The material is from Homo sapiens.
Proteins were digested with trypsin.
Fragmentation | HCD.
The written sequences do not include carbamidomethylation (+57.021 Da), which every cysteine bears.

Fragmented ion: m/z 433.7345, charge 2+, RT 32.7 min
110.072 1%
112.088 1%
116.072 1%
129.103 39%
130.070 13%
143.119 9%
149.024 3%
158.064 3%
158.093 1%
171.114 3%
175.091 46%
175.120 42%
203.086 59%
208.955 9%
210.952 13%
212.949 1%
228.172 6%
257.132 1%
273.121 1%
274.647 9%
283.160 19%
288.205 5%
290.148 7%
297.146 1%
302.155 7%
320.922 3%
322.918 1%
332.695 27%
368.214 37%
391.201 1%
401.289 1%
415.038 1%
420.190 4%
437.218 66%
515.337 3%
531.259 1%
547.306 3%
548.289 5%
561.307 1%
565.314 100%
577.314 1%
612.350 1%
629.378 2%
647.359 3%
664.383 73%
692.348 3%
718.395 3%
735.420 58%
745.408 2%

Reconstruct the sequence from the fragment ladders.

Precursor: m/z 433.7345; charge: 2+; neutral mass: 865.454 Da.

The y-ion series, read from the C-terminus, with a start of 19.018 (water plus a proton):
y1 175.120: +156.102 = R
y2 290.148: +115.028 = D
y3 437.218: +147.070 = F
y4 565.314: +128.096 = K
y5 664.383: +99.069 = V
y6 735.420: +71.037 = A
Step from the last y ion to MH+: 131.04 = M

Here is the b series, read from the N-terminus and starting from a proton (1.007):
b2 203.086: +202.079 = a gap consistent with A + M, or D + S, or T + T
b3 302.155: +99.069 = V
b? 692.348: +390.193 = a gap that this step does not resolve
From: last b ion; to: whole peptide (MH+ - H2O); difference: 156.10 = R

Peptide: MAVKFDR | calculated mass: 865.448 Da.

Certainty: 99%
Explained peaks: 565.314 is y4, 664.383 is y5, 437.218 is y3, 203.086 is b2, 735.420 is y6, 175.091 is a2, 175.120 is y1, 368.214 is y6^2, 332.695 is y5^2, 283.160 is y4^2, 143.119 is int(AV-28), 274.647 is y4-17^2, 290.148 is y2, 302.155 is b3, 228.172 is int(VK), 548.289 is y4-17, 420.190 is y3-17, 647.359 is y5-17, 718.395 is y6-17, 692.348 is b6, 547.306 is y4-18, 171.114 is int(AV), 391.201 is int(KFD), 273.121 is y2-17, 158.093 is y1-17, 112.088 is imm. R-17